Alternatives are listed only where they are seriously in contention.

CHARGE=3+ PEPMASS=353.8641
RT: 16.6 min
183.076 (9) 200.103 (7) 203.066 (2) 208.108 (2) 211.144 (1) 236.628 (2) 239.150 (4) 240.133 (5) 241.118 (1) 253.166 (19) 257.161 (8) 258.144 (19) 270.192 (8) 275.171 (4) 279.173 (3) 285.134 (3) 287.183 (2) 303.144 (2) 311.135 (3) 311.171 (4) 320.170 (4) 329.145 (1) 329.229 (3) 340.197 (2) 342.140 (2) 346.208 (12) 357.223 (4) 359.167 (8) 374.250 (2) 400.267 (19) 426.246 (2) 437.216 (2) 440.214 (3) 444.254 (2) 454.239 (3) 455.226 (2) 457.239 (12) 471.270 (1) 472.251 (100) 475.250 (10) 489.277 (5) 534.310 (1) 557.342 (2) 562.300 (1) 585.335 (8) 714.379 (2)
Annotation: 275.171 [y2], 346.208 [y3], 475.250 [y4], 270.192 [b2], 357.223 [b3], 472.251 [b4], 236.628 [b4++], 585.335 [b5], 714.379 [b6], 457.239 [b8++], 257.161 [y2-H2O], 258.144 [y2-NH3], 253.166 [b2-NH3], 340.197 [b3-NH3], 454.239 [b4-H2O], 455.226 [b4-NH3], 329.229 [a3], 444.254 [a4], 557.342 [a5], 200.103 [internal AQ], 203.066 [internal SD], 311.135 [internal EAQ-H2O], 329.145 [internal EAQ], 359.167 [internal RSD]
Assignment: LRSDIEAQK
Reliability: confident
Alternative assignments: none close
Formula: C44H78N14O16; Theoretical neutral mass: 1058.5720 Da; Matched intensity: 75%; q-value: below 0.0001; Protein: Paraflagellar rod protein-like protein (LMXM_27_1850, E9AZ87); Location: 568-576; Protein's organism: Leishmania mexicana; Observed mass: 1058.570 Da; Stretches of unproven order: L1-R2

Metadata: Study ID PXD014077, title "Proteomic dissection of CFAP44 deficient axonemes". Sample organism: Leishmania mexicana MHOM/GT/2001/U1103. The sample: strain: MHOM/GT/2001/U1103 Cas9 T7; material: flagellar skeletons (axonemes) of promastigotes; genotype: parental (Cas9 T7); extract: detergent- and salt-insoluble flagellar skeleton fraction. Protein cleavage by trypsin. Acquisition details: instrument Q Exactive, fragmentation HCD.